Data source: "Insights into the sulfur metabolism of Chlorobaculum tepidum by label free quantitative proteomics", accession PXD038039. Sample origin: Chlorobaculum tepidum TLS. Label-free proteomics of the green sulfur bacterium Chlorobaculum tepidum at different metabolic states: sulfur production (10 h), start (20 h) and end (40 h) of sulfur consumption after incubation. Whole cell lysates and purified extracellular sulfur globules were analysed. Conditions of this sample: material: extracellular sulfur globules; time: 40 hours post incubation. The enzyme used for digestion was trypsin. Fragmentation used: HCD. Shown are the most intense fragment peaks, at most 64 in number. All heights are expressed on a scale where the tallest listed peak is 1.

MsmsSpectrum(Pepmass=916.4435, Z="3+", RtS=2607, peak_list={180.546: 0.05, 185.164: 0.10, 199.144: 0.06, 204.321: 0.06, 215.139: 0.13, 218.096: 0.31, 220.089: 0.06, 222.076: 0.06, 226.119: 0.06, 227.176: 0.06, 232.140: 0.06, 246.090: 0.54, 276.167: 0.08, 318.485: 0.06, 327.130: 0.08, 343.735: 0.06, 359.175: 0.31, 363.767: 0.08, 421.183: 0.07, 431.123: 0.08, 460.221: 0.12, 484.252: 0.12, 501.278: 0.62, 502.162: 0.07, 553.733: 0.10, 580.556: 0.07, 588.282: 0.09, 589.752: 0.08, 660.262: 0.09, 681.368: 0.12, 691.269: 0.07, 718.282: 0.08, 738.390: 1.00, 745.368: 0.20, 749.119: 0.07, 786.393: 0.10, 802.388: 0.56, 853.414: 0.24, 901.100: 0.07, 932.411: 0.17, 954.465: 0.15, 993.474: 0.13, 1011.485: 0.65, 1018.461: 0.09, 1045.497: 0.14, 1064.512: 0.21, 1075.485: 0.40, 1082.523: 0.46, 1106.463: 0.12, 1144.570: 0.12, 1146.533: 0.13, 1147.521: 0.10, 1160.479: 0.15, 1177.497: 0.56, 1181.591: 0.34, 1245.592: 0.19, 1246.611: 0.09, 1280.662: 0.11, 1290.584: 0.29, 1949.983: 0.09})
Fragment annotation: y2 (276.167), y4 (501.278), y6 (745.368), y7 (802.388), y9 (1018.461), y10 (1075.485), y11 (1146.533), y12 (1245.592), b2 (246.090), b3 (359.175), b4 (460.221), b6 (588.282), b11 (1106.463), b12 (1177.497), b13 (1290.584), y4-NH3 (484.252), y6-CH4SO (681.368), y7-CH4SO (738.390), y8-CH4SO (853.414), y9-CH4SO (954.465), y10-CH4SO (1011.485), y11-CH4SO (1082.523), y12-CH4SO (1181.591), y13-CH4SO (1280.662), b12-NH3 (1160.479), a2 (218.096), VV internal (199.144), IT internal (215.139), PQ internal (226.119), IL internal (227.176)
Possible identities:
1. NMITGAAQM(ox)DGAILVVAGTDGPM(ox)PQTR (near certain, 99%)
Molecular formula: C113H191N33O40S3
Calculated mass: 2746.3088 Da
Mass error: -0.1 ppm
Cleavages seen: 15 of 26
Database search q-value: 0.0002
Source protein: Elongation factor Tu (tuf, Q8KAH0)